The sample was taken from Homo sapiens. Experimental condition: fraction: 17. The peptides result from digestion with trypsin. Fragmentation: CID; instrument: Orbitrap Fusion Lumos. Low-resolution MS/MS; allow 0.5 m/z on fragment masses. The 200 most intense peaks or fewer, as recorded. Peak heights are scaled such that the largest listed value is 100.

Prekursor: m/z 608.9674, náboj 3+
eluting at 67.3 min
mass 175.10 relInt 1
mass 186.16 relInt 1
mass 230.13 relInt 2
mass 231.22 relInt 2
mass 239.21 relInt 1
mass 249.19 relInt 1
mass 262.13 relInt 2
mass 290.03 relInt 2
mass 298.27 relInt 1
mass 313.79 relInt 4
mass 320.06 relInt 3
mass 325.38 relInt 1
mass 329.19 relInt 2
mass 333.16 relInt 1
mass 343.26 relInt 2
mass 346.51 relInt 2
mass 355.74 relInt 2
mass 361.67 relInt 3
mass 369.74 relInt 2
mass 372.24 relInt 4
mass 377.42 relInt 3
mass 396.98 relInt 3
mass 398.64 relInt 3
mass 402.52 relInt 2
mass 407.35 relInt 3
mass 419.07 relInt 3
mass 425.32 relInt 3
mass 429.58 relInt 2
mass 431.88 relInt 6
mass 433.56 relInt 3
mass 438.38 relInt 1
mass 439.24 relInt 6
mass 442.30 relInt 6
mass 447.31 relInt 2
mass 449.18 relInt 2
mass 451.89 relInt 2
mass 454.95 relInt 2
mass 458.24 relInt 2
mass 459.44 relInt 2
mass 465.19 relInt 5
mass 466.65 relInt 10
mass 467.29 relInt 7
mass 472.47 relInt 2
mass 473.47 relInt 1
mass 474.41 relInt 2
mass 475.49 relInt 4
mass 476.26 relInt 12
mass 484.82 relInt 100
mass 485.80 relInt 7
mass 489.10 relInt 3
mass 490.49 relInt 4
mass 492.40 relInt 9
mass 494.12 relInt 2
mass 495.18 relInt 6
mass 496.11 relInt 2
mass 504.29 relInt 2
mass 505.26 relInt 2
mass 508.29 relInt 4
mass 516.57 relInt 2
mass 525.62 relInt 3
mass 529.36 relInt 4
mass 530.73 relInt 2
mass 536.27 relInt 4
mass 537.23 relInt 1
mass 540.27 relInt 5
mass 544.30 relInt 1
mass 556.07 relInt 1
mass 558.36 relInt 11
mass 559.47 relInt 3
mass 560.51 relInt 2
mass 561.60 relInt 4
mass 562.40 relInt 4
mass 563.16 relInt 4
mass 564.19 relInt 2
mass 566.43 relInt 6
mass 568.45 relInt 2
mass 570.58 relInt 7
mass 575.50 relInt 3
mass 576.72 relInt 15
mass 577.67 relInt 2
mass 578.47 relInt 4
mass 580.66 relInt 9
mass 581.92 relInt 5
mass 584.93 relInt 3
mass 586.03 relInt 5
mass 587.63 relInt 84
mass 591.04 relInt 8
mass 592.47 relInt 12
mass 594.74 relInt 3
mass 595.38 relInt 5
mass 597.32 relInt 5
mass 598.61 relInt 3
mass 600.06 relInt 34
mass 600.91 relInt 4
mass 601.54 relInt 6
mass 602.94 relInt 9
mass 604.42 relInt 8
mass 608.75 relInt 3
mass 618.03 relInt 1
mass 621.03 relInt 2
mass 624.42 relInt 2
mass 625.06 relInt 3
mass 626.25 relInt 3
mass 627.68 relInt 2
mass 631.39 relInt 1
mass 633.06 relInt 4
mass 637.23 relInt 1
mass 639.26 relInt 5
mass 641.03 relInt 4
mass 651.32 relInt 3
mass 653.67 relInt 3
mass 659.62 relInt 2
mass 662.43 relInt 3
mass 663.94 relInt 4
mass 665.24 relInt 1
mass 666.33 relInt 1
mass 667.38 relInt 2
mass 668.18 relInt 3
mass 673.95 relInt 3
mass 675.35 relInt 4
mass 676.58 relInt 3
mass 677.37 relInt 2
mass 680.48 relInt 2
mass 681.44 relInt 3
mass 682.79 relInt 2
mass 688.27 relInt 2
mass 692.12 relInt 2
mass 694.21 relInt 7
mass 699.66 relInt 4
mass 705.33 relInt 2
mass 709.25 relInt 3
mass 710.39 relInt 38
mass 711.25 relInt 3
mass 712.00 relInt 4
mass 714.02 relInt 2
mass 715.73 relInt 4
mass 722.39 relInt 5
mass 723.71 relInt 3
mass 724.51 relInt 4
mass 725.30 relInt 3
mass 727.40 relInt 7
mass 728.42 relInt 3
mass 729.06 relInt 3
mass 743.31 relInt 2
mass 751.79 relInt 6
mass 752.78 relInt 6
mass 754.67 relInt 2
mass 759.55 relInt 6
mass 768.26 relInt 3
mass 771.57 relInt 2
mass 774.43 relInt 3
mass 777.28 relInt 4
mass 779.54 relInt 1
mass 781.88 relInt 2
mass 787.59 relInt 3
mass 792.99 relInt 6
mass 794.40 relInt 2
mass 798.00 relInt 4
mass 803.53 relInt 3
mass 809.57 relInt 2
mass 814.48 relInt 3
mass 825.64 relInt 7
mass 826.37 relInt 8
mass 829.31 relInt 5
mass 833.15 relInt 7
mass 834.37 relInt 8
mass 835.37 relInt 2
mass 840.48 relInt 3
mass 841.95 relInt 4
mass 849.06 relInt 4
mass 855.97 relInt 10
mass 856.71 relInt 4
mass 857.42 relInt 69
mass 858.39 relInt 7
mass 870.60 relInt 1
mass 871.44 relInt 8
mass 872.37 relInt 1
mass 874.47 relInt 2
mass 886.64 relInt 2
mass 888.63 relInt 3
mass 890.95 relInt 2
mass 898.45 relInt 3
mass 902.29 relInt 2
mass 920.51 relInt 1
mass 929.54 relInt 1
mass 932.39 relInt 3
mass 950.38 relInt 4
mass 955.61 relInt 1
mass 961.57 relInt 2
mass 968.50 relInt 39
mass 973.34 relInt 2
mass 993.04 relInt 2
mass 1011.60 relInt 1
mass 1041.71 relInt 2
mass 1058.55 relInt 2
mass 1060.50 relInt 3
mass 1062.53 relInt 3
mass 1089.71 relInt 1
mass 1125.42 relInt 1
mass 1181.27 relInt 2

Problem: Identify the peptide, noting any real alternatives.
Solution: [+229.1629]-M[+15.9949]DFAFPGSTNSLHR [confident]

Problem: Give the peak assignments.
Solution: 425.32 = y3; 484.82 = y9++; 492.40 = b2; 558.36 = y10++; 600.06 = b9++; 602.94 = prec-H2O+++; 639.26 = b3; 710.39 = b4; 711.25 = b4 isotope; 727.40 = y6; 728.42 = y6 isotope; 814.48 = y7; 826.37 = b13++; 857.42 = b5; 858.39 = b5 isotope; 871.44 = y8; 872.37 = y8 isotope; 968.50 = y9

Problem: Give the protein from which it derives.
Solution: Integrin beta-4 (ITGB4, P16144), residues 1447 to 1460.

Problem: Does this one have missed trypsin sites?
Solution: None present.

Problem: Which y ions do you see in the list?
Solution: y3, y6, y7, y8, y9 and y10.